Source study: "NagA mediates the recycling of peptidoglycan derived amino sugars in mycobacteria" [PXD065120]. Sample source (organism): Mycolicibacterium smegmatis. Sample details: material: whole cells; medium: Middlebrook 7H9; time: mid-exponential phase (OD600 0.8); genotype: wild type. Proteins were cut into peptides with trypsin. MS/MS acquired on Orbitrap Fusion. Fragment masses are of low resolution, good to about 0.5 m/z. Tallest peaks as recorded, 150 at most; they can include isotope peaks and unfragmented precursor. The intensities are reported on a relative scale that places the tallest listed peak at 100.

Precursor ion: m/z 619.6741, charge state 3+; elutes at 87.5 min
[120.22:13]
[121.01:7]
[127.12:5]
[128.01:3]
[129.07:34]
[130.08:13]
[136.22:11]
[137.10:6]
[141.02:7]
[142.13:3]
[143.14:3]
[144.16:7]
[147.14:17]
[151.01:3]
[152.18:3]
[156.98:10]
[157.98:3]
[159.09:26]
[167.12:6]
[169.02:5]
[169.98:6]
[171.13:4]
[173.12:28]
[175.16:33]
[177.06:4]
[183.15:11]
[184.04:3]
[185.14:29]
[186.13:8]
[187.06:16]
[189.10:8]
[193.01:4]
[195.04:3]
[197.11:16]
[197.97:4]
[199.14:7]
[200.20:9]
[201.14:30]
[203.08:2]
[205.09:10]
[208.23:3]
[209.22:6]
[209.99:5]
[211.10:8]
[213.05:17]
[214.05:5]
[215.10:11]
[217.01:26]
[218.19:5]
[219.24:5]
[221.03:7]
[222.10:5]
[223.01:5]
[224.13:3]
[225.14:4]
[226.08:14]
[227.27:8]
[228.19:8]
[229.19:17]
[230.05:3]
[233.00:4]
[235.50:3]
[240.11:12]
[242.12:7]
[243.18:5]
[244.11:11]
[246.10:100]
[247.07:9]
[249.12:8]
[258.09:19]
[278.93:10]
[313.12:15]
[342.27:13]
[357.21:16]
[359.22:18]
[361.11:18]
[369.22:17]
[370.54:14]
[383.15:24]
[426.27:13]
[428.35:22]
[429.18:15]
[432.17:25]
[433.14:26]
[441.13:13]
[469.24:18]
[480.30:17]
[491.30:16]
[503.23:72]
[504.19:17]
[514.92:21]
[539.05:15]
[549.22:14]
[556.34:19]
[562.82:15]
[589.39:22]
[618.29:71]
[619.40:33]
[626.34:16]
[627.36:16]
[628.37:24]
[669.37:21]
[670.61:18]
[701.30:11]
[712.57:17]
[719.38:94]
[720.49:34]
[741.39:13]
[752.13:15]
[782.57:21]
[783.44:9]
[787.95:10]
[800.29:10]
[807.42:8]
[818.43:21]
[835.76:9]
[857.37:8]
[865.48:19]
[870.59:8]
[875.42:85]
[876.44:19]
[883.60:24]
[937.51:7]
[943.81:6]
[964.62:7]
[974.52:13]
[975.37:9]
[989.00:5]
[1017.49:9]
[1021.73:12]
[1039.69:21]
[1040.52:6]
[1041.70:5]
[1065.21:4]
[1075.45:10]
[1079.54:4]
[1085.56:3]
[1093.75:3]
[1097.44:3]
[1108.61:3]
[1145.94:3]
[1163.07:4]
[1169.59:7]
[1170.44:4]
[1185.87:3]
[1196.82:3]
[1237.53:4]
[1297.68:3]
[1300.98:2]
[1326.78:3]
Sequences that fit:
  DKLAQLLTVGVTDAADAR (prob. 99%)
Mods: none
Monoisotopic mass: 1856.0003 Da
Share of listed intensity explained: 39%
Protein match: beta-N-acetylhexosaminidase (MSMEG_0361, A0QPD6)
Residues: 65-82
Stretches of unproven order: D1-K2, T12-D13
Labelled peaks: 175.16 y1, 226.08 b2-H2O, 229.19 y2-NH3, 244.11 b2, 246.10 y2, 278.93 b5²⁺, 357.21 b3, 361.11 y3, 428.35 b4, 432.17 y4, 503.23 y5, 504.19 y5 13C, 556.34 b5, 669.37 b6, 701.30 y7-H2O, 719.38 y7, 720.49 y7 13C, 782.57 b7, 783.44 b7 13C, 807.42 y16²⁺, 818.43 y8, 865.48 b8-H2O, 875.42 y9, 876.44 y9 13C, 883.60 b8, 964.62 b9-H2O, 974.52 y10, 975.37 y10 13C, 1039.69 b10, 1040.52 b10 13C, 1075.45 y11